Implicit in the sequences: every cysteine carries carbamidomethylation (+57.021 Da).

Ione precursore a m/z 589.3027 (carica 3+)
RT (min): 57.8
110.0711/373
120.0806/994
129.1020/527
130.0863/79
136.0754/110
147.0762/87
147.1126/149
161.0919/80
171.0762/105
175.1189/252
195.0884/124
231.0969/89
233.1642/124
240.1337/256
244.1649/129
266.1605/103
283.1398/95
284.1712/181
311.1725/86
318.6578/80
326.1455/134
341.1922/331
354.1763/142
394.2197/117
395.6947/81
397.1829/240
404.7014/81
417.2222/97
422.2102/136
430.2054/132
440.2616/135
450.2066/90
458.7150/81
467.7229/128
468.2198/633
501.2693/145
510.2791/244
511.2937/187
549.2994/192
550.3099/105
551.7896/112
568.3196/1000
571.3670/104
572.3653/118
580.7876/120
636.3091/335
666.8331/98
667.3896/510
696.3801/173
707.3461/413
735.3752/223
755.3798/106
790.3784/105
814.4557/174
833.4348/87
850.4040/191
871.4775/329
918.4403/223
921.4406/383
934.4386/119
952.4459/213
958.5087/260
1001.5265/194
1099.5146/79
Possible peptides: {"TSHAAPAATSGFVGAVGHK": "99%"}
Bonds covered: 16 of 18
Protein match: Peroxisomal multifunctional enzyme type 2 (Hsd17b4, P51660)
Residues whose order the peaks leave open: T1-H3
Assignments:
110.0711/373 (immonium H)
120.0806/994 (immonium F)
129.1020/527 (y1-H2O)
130.0863/79 (y1-NH3)
136.0754/110 (unassigned)
147.0762/87 (unassigned)
147.1126/149 (y1)
161.0919/80 (a2)
171.0762/105 (b2-H2O)
175.1189/252 (unassigned)
195.0884/124 (internal GH)
231.0969/89 (unassigned)
233.1642/124 (unassigned)
240.1337/256 (internal AAP)
244.1649/129 (unassigned)
266.1605/103 (y2-H2O)
283.1398/95 (b6(2+))
284.1712/181 (y2)
311.1725/86 (internal AAPA)
318.6578/80 (b7(2+))
326.1455/134 (b3)
341.1922/331 (y3)
354.1763/142 (b8(2+))
394.2197/117 (unassigned)
395.6947/81 (b9-H2O(2+))
397.1829/240 (b4)
404.7014/81 (b9(2+))
417.2222/97 (unassigned)
422.2102/136 (unassigned)
430.2054/132 (unassigned)
440.2616/135 (y4)
450.2066/90 (b5-H2O)
458.7150/81 (unassigned)
467.7229/128 (b11-H2O(2+))
468.2198/633 (b5)
501.2693/145 (unassigned)
510.2791/244 (unassigned)
511.2937/187 (y5)
549.2994/192 (unassigned)
550.3099/105 (unassigned)
551.7896/112 (unassigned)
568.3196/1000 (y6)
571.3670/104 (unassigned)
572.3653/118 (unassigned)
580.7876/120 (unassigned)
636.3091/335 (b7)
666.8331/98 (unassigned)
667.3896/510 (y7)
696.3801/173 (unassigned)
707.3461/413 (b8)
735.3752/223 (unassigned)
755.3798/106 (unassigned)
790.3784/105 (b9-H2O)
814.4557/174 (y8)
833.4348/87 (unassigned)
850.4040/191 (unassigned)
871.4775/329 (y9)
918.4403/223 (unassigned)
921.4406/383 (unassigned)
934.4386/119 (b11-H2O)
952.4459/213 (b11)
958.5087/260 (y10)
1001.5265/194 (unassigned)
1099.5146/79 (b12)

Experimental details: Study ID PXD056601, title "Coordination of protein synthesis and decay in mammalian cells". The specimen is from Mus musculus. FASP digestion (TCEP reduction, iodoacetamide alkylation, trypsin/LysC), C18 StageTip desalting; nanoLC on 50 cm C18 column, 150 min gradient, Orbitrap Exploris 480, data-dependent HCD acquisition, label-free quantification. Protease used: trypsin. Recorded with HCD fragmentation (instrument: Orbitrap Exploris 480).